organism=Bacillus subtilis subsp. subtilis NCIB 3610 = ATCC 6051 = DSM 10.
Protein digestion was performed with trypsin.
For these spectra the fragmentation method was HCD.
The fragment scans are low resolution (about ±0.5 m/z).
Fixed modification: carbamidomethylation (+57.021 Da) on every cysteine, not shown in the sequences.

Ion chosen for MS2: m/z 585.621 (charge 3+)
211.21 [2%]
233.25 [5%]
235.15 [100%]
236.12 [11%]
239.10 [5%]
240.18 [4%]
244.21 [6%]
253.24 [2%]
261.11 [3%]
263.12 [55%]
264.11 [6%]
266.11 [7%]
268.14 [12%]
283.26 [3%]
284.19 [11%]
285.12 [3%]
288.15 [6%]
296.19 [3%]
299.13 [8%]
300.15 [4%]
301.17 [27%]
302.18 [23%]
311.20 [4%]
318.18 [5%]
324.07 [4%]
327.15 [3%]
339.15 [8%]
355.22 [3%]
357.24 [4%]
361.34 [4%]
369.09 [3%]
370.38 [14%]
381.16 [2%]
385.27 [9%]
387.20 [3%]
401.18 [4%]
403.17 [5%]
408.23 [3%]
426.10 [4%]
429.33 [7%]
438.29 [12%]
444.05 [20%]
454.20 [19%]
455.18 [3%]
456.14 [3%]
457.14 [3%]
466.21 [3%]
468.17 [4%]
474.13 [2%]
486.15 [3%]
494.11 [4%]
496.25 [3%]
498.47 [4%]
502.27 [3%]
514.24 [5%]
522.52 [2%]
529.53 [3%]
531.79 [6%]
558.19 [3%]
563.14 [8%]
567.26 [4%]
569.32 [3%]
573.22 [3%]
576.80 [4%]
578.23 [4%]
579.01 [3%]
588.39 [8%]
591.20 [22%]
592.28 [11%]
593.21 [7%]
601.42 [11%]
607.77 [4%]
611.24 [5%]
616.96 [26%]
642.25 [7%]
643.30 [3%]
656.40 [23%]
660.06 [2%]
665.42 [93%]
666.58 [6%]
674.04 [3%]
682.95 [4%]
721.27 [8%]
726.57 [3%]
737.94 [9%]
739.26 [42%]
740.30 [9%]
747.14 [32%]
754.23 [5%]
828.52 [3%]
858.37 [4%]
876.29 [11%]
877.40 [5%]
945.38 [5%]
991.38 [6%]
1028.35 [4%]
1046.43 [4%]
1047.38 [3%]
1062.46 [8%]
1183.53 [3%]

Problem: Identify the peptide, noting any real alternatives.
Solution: VYYPGLADHPGAETHK
Conf.: confident, 99%
Other candidates: none in contention

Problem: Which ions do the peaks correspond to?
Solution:
| m/z | ion |
|---|---|
| 284.19 | y2+ |
| 385.27 | y3+ |
| 514.24 | y4+ |
| 642.25 | y6+ |
| 739.26 | y7+ |
| 370.38 | y7++ |
| 876.29 | y8+ |
| 991.38 | y9+ |
| 1062.46 | y10+ |
| 616.96 | y12++ |
| 665.42 | y13++ |
| 444.05 | y13+++ |
| 747.14 | y14++ |
| 263.12 | b2+ |
| 426.10 | b3+ |
| 656.40 | y13-H2O++ |
| 737.94 | y14-H2O++ |
| 235.15 | a2+ |
| 643.30 | y6+ isotope |
| 740.30 | y7+ isotope |
| 877.40 | y8+ isotope |

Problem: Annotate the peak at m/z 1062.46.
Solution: That's y10+ at m/z 1062.46, in other words the last 10 residues (ADHPGAETHK), charge 1+.

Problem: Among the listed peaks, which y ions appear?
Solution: y2, y3, y4, y6, y7, y8, y9, y10, y12, y13 and y14.

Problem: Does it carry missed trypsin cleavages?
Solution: None.

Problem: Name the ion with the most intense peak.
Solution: You are looking at a2+ at m/z 235.15, which corresponds to the first 2 residues (VY), charge 1+, minus CO.